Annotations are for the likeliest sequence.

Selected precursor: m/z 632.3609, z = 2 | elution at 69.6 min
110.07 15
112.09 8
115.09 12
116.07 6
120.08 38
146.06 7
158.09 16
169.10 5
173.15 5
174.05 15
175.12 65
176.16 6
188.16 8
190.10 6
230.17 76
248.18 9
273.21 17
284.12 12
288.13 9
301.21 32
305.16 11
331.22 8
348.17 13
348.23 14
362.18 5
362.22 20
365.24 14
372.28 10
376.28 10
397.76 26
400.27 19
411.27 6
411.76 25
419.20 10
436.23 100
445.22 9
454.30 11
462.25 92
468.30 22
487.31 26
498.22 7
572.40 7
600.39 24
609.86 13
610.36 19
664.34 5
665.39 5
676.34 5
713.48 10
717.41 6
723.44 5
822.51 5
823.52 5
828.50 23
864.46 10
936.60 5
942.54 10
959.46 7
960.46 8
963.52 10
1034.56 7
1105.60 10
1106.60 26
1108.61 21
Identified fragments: 436.23 is y4+, 230.17 is cleaved tag, 175.12 is y1+, 120.08 is immonium F, 301.21 is b1+, 487.31 is b3+, 600.39 is b4+, 828.50 is b6+, 400.27 is b2+, 273.21 is a1+, 158.09 is y1-NH3+, 305.16 is y2-NH3+, 963.52 is y9+, 713.48 is b5+, 864.46 is y8+, 419.20 is y4-NH3+, 372.28 is a2+, 942.54 is b8+, 112.09 is immonium R-NH3, 572.40 is a4+, 664.34 is y6+, 362.18 is y3-NH3+
First choice: (tmt)-AVSLLDGGFR (secure)
Modifications: a TMT 6/10/11-plex tag on the N-terminus | Formula: C54[13C]4H95N14[15N]O16 | Precursor mass error: -9.0 ppm | Share of listed intensity explained: 49% | Bond coverage: 8 of 9 | From protein: Sulfurtransferase (MPST, A0A9L0RW88) | Protein's organism: Equus caballus | Observed mass: 1262.707 Da | Order taken from the database: none

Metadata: Sampled organism(s): Equus caballus. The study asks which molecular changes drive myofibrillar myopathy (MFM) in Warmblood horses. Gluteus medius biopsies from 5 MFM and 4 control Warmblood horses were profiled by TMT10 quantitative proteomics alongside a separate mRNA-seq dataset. Recorded for this sample: strain: Warmblood; material: gluteus medius muscle; mixed groups: myofibrillar myopathy and control horses in one TMT10 set; extract: RIPA buffer protein extract, tryptic peptides. Digestion: trypsin. Spectra from Q Exactive HF.